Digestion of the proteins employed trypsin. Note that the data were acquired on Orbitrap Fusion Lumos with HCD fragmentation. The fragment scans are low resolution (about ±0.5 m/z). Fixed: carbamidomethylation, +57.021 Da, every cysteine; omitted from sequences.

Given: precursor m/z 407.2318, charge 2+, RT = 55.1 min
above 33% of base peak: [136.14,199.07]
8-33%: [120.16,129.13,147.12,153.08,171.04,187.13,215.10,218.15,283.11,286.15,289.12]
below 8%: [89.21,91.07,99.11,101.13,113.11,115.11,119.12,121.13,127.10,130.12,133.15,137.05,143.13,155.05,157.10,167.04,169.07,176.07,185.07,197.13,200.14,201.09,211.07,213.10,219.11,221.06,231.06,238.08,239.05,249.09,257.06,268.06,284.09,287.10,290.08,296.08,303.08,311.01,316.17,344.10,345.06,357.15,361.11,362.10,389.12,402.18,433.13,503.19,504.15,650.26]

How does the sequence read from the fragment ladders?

Since the precursor at m/z 407.2318 has charge 2+, its neutral mass is 812.449 Da.

For the y series, read from the C-terminus and start from water plus a proton (19.018):
y1 147.12: +128.10 = K/Q
y2 218.15: +71.03 = A
y3 289.12: +70.97 = A
y4 402.18: +113.06 = L/I
y5 503.19: +101.01 = T
Last y ion to whole peptide (MH+): 310.27 = a gap, perhaps F + Y, or M(+15.99) + Y

So far the sequence reads [gap 310.27]TLAA(K/Q), with masses in place of the unread parts. Any L could be I.

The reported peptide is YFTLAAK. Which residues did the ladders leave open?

310.27: YF, 310.132 by calculation
The peptide's calculated mass is 812.443 Da.

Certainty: firm
Matched peaks: 147.12 is y1 +K; 218.15 is y2 +A; 289.12 is y3 +A; 402.18 is y4 +L; 503.19 is y5 +T; 129.13 is y1-H2O; 283.11 is a2; 120.16 is imm(F); 504.15 is y5 13C